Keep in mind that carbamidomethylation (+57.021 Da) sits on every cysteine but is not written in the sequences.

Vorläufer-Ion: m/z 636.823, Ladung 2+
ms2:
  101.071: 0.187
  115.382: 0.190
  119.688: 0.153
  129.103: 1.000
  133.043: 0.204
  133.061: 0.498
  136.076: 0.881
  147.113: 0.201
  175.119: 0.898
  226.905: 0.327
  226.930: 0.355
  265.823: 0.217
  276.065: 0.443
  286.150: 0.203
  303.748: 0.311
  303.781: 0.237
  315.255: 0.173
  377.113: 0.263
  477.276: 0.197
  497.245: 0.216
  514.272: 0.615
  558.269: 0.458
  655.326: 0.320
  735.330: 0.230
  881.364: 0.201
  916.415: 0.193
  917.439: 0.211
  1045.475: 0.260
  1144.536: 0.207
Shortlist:
  KVECIEPQNR: very high
Mods: only the fixed ones | Elemental formula: C52H89N17O18S | Monoisotopic mass: 1271.6292 Da | Share of listed intensity explained: 28% | Bonds covered: 5 of 9 | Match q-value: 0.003 | Source protein: Nidogen (Ndg, A1Z877) | Residues: 1228-1237 | Species: Drosophila melanogaster | Measured neutral mass: 1271.631 Da | Stretches of unproven order: C4-E6, P7-N9
Matched peaks:
ion	m/z
imm Q	101.07
imm C(cam)	133.04
y1	175.12
y4-17	497.25
y4	514.27
y7	916.42
y8	1045.48
y9	1144.54

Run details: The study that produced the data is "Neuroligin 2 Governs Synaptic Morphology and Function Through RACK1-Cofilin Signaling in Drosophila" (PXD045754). Biological source: Drosophila melanogaster. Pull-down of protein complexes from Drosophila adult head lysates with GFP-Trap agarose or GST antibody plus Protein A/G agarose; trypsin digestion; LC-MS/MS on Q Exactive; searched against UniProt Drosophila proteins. Proteins were digested with trypsin. The instrument was Q Exactive, and the fragmentation method was HCD.